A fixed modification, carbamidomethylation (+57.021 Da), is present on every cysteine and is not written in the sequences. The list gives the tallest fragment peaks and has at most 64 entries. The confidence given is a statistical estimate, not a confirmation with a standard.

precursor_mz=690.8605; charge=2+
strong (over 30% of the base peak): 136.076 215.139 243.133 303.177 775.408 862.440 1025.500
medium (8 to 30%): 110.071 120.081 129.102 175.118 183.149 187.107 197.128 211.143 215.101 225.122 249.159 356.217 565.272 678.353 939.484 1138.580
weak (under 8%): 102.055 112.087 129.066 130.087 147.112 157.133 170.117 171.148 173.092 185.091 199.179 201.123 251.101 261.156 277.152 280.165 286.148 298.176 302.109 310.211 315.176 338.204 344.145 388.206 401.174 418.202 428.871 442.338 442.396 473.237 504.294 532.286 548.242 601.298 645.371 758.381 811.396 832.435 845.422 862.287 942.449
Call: ELLYSPLFDGAR
Certainty: 0.99
Not ruled out: n/a
Modified residues: none; Calculated monoisotopic mass: 1379.7085 Da; Precursor error: -1.5 ppm; Protein: ArgE/DapE family peptidase (HMPREF9195_00564, A0AA87NTJ9); Position in protein: 158-169
Annotated peaks:
102.055 a1
112.087 Imm-R-NH3
120.081 Imm-F
129.066 int(GA)
136.076 Imm-Y
175.118 y1
183.149 int(PL-CO)
185.091 int(SP)
211.143 int(PL)
215.139 a2
225.122 b2-H2O
243.133 b2
249.159 int(LY-CO)
251.101 int(YS)
277.152 int(LY)
280.165 int(SPL-H2O)
286.148 y3-NH3
298.176 int(SPL)
303.177 y3
338.204 b3-H2O
356.217 b3
388.206 y7²⁺
401.174 y4-NH3
418.202 y4
473.237 int(PLFD)
548.242 y5-NH3
565.272 y5
601.298 int(PLFDGA)
678.353 y6
758.381 y7-NH3
775.408 y7
862.440 y8
1025.500 y9
1138.580 y10

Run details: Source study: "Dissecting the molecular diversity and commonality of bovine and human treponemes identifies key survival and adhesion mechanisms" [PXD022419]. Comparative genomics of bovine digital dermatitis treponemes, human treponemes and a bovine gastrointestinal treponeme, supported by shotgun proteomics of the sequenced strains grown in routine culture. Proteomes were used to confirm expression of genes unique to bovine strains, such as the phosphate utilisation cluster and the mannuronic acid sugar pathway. Experimental condition: material: cell pellet. Protease used: trypsin. MS/MS acquired on Q Exactive.